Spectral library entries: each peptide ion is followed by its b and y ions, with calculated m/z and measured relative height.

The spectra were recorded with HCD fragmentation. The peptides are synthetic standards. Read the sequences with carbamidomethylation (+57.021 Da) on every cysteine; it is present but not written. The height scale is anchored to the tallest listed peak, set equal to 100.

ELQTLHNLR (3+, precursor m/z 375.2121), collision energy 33
175.12 [51.5] = y1
243.13 [0.6] = b2
270.16 [100.0] = y4^2+
288.20 [19.9] = y2
326.70 [13.1] = y5^2+
377.22 [4.9] = y6^2+
402.25 [85.1] = y3
441.25 [0.7] = y7^2+
539.30 [93.7] = y4
652.39 [24.5] = y5
753.44 [10.1] = y6
881.50 [0.9] = y7

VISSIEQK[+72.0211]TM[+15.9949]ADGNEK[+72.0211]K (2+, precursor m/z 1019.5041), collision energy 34
147.11 [24.5] = y1
213.16 [82.7] = b2
300.19 [20.4] = b3
347.23 [64.2] = y2
387.22 [28.0] = b4
476.27 [16.2] = y3
647.34 [100.0] = y5
762.36 [42.8] = y6
833.40 [62.7] = y7
980.44 [37.4] = y8
1081.48 [96.0] = y9
1281.60 [50.6] = y10
1409.66 [20.3] = y11
1538.70 [33.2] = y12

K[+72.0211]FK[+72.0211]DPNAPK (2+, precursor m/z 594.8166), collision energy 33
147.11 [14.9] = y1
244.17 [52.9] = y2
315.20 [13.2] = y3
332.17 [0.5] = b4^2+
348.19 [22.3] = b2
380.70 [0.6] = b5^2+
421.22 [1.4] = y7^2+
429.25 [2.9] = y4
437.72 [0.7] = b6^2+
473.24 [2.0] = b7^2+
494.76 [3.5] = y8^2+
526.30 [100.0] = y5
548.31 [24.1] = b3
641.33 [25.8] = y6
663.33 [23.3] = b4
760.39 [1.1] = b5
841.44 [58.7] = y7
874.43 [2.9] = b6
945.47 [9.8] = b7
988.51 [37.3] = y8

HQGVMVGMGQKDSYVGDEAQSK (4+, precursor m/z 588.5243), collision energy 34
147.11 [5.4] = y1
234.14 [15.8] = y2
266.12 [19.8] = b2
323.15 [4.3] = b3
326.67 [1.8] = b6^2+
339.16 [1.7] = y6^2+
355.18 [1.6] = b7^2+
362.20 [9.1] = y3
367.67 [0.8] = y7^2+
417.20 [2.2] = y8^2+
420.70 [0.7] = b8^2+
422.21 [29.6] = b4
433.24 [23.1] = y4
449.21 [0.6] = b9^2+
553.26 [41.1] = b5
562.28 [21.5] = y5
634.80 [10.7] = b12^2+
652.32 [20.7] = b6
663.81 [2.8] = y12^2+
677.31 [16.8] = y6
678.31 [29.9] = b13^2+
709.35 [23.3] = b7
727.84 [0.9] = y13^2+
734.33 [100.0] = y7
756.35 [5.6] = y14^2+
759.85 [9.9] = b14^2+
821.87 [1.8] = y15^2+
833.40 [14.5] = y8
840.39 [12.6] = b8
850.38 [7.3] = y16^2+
895.40 [1.6] = b17^2+
897.41 [3.9] = b9
899.92 [1.7] = y17^2+
996.46 [3.2] = y9
1025.47 [15.9] = b10
1043.48 [4.4] = y20^2+
1083.50 [3.3] = y10
1153.56 [1.3] = b11
1198.52 [5.7] = y11
1268.59 [1.0] = b12
1326.62 [2.7] = y12

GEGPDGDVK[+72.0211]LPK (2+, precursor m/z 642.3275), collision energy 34
147.11 [59.6] = y1
187.07 [9.8] = b2
244.09 [4.4] = b3
244.17 [35.4] = y2
341.15 [40.2] = b4
357.25 [7.9] = y3
520.78 [16.9] = y9^2+
549.30 [5.4] = y10^2+
557.37 [5.7] = y4
656.43 [7.0] = y5
828.48 [10.6] = y7
943.51 [100.0] = y8
1040.56 [8.8] = y9
1097.58 [7.4] = y10

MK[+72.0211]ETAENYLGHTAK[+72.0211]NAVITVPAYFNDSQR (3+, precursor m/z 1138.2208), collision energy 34
175.12 [4.2] = y1
303.18 [1.4] = y2
332.16 [15.8] = b2
390.21 [15.6] = y3
461.21 [10.9] = b3
505.24 [1.8] = y4
549.25 [4.4] = y9^2+
562.25 [2.5] = b4
619.28 [2.6] = y5
633.29 [1.8] = b5
762.33 [1.1] = b6
766.35 [4.3] = y6
859.91 [1.6] = b14^2+
876.38 [0.6] = b7
916.93 [4.6] = b15^2+
929.41 [5.5] = y7
952.45 [8.3] = b16^2+
1000.45 [4.3] = y8
1001.98 [0.8] = b17^2+
1039.44 [1.8] = b8
1097.50 [100.0] = y9
1152.52 [0.5] = b9
1196.57 [10.2] = y10
1297.62 [22.4] = y11
1346.60 [1.7] = b11
1410.70 [17.1] = y12
1447.65 [1.4] = b12
1509.77 [3.9] = y13
1518.69 [2.6] = b13
1555.74 [0.5] = b27^2+
1580.81 [1.5] = y14
1694.85 [1.1] = y15
1718.81 [1.7] = b14
1903.89 [0.6] = b16

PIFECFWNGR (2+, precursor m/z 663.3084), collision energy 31
175.12 [63.0] = y1
211.14 [76.2] = b2
232.14 [10.3] = y2
340.17 [8.1] = y5^2+
346.18 [8.9] = y3
358.21 [10.5] = b3
487.26 [1.5] = b4
679.33 [13.9] = y5
794.35 [1.0] = b6
839.36 [51.5] = y6
968.40 [51.4] = y7
980.43 [7.1] = b7
1115.47 [100.0] = y8
1228.56 [31.0] = y9

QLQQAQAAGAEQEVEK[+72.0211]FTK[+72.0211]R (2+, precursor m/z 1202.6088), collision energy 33
175.12 [38.5] = y1
370.21 [13.0] = b3
476.28 [44.5] = y3
623.35 [40.4] = y4
823.47 [29.0] = y5
952.51 [35.5] = y6
1308.68 [22.8] = y9
1437.72 [30.0] = y10
1508.76 [41.5] = y11
1565.78 [100.0] = y12
1636.82 [62.8] = y13
1707.85 [42.1] = y14

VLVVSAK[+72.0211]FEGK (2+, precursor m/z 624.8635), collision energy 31
147.11 [57.4] = y1
204.13 [14.2] = y2
213.16 [100.0] = b2
312.23 [32.5] = b3
333.18 [18.0] = y3
376.20 [4.4] = y6^2+
480.25 [19.9] = y4
498.33 [0.6] = b5
575.33 [1.2] = y10^2+
680.36 [15.6] = y5
751.40 [14.9] = y6
838.43 [61.0] = y7
937.50 [45.9] = y8
1036.57 [22.4] = y9

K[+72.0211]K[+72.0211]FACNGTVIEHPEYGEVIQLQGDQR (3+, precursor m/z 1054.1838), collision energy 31
175.12 [3.9] = y1
201.12 [0.2] = b2^2+
303.18 [6.6] = y2
401.24 [15.5] = b2
418.20 [0.1] = y3
475.23 [1.7] = y4
548.31 [9.6] = b3
603.28 [1.0] = y5
619.34 [3.2] = b4
716.37 [1.1] = y6
844.43 [3.0] = y7
884.93 [1.9] = y15^2+
893.42 [0.1] = b6
949.46 [2.2] = y16^2+
957.51 [1.2] = y8
1006.00 [0.6] = y17^2+
1055.53 [100.0] = y18^2+
1106.06 [0.3] = y19^2+
1134.57 [6.1] = y20^2+
1150.56 [0.5] = b9
1185.62 [0.5] = y10
1242.64 [1.3] = y11
1405.71 [0.8] = y12
1429.69 [0.2] = b24^2+
1529.74 [0.3] = b12
1534.75 [0.7] = y13
1631.80 [3.8] = y14
1768.86 [0.5] = y15
1897.90 [0.4] = y16